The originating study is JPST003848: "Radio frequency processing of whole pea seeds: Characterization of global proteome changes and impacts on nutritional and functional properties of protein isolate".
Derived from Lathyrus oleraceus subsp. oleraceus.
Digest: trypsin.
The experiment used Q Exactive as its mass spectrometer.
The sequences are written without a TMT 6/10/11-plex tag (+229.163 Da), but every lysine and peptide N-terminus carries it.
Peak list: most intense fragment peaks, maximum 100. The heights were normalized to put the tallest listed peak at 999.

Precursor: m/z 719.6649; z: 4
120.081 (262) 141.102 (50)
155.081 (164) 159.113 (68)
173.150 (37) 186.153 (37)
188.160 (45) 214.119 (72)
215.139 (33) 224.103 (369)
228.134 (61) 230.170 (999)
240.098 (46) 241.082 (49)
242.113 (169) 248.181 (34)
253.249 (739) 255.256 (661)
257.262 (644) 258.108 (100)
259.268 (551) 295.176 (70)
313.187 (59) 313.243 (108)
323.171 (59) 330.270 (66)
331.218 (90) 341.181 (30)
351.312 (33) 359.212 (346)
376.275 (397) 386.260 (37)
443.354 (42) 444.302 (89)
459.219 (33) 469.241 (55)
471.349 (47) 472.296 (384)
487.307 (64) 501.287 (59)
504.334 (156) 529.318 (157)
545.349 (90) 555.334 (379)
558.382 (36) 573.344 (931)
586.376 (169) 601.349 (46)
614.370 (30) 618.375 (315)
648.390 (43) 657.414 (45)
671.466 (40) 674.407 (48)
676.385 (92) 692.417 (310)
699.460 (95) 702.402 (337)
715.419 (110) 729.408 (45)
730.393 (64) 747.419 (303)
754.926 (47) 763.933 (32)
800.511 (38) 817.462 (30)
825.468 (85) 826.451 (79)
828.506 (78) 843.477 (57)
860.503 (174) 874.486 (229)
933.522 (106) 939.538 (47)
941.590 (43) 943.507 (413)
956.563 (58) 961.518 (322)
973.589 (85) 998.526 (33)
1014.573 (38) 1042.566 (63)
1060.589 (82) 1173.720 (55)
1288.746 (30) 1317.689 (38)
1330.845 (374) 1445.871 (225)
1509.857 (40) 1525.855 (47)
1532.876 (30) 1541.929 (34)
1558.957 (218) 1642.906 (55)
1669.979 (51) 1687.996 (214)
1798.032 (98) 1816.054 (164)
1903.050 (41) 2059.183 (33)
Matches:
1) ELTFPGSVQEIDKLLENQK, firm
PTMs: only the fixed ones | Elemental formula: C121[13C]12H218N27[15N]3O39 | Monoisotopic mass: 2874.6311 Da | Explained intensity: 66% | Bond coverage: 17 of 18 | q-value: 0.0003
Annotation:
120.08,Imm-F
155.08,PG internal
215.14,LT internal
224.10,PGS-H2O internal
228.13,VQ internal
230.17,intact tag
240.10,QE-H2O internal
242.11,PGS internal
258.11,QE internal
331.22,a(1)
341.18,PGSV internal
359.21,b(1)
376.28,y(1)
443.35,KL-CO internal
444.30,a(2)
469.24,PGSVQ internal
471.35,KL internal
472.30,b(2)
504.33,y(2)
545.35,a(3)
555.33,b(3)-H2O
573.34,b(3)
586.38,IDK internal
601.35,y(3)-NH3
618.38,y(3)
657.41,y(7)-NH3²⁺
699.46,IDKL internal
702.40,b(4)-H2O
715.42,EIDK internal
729.41,y(4)-H2O
730.39,y(4)-NH3
747.42,y(4)
817.46,b(5)
843.48,y(5)-NH3
860.50,y(5)
874.49,b(6)
933.52,a(7)
943.51,b(7)-H2O
956.56,y(6)-NH3
961.52,b(7)
973.59,y(6)
1060.59,b(8)
1317.69,b(10)
1330.85,y(7)
1445.87,y(8)
1541.93,y(9)-NH3
1558.96,y(9)
1669.98,y(10)-H2O
1688.00,y(10)
1798.03,y(11)-H2O
1816.05,y(11)
1903.05,b(13)
2059.18,y(14)